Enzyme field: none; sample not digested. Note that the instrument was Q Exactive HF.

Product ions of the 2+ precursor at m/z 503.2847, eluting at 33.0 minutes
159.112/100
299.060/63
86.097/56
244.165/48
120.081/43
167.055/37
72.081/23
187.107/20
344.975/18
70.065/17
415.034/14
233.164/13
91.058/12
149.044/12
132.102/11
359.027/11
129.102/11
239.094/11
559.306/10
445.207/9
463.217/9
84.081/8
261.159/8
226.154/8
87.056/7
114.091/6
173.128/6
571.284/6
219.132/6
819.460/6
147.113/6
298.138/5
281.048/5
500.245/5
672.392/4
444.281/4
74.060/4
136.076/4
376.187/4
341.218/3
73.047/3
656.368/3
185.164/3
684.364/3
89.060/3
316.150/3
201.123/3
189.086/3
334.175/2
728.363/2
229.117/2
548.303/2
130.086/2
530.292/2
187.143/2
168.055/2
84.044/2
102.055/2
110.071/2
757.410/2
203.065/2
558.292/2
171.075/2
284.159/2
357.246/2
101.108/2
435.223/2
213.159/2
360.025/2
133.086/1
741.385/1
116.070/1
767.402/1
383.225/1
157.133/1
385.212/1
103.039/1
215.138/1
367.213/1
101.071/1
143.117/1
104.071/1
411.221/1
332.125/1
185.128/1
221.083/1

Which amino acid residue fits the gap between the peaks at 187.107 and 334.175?
A difference of 147.068 is observed; it matches phenylalanine (F), residue mass 147.068.

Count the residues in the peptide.
The peptide is 9 residues long.

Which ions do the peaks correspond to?
- 147.113: y1 +K
- 244.165: y2 +P
- 357.246: y3 +I
- 444.281: y4 +S
- 559.306: y5 +D
- 672.392: y6 +I
- 819.460: y7 +F
- 187.107: b2 +SV
- 334.175: b3 +F
- 129.102: y1-H2O
- 130.086: y1-NH3
- 226.154: y2-H2O
- 159.112: a2
- 173.128: SI-CO internal
- 201.123: SI internal
- 203.065: DS internal
- 229.117: ID internal
- 233.164: FI-CO internal
- 261.159: FI internal
- 298.138: IDS-H2O internal
- 316.150: IDS internal
- 376.187: FID internal
- 463.217: FIDS internal
- 70.065: imm. P
- 72.081: imm. V
- 84.081: imm. K-NH3
- 86.097: imm. L/I
- 101.108: imm. K
- 120.081: imm. F

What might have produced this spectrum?
SVFIDSIPK (0.99)

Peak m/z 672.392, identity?
The identity of the m/z 672.392 peak is y6: the last 6 residues (IDSIPK), charge 1+.

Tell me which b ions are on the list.
b2 and b3.

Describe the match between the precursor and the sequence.
Calculated m/z: 503.2844; error: +0.6 ppm.

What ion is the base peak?
The identity of the m/z 159.112 peak is a2: the first 2 residues (SV), charge 1+, minus CO.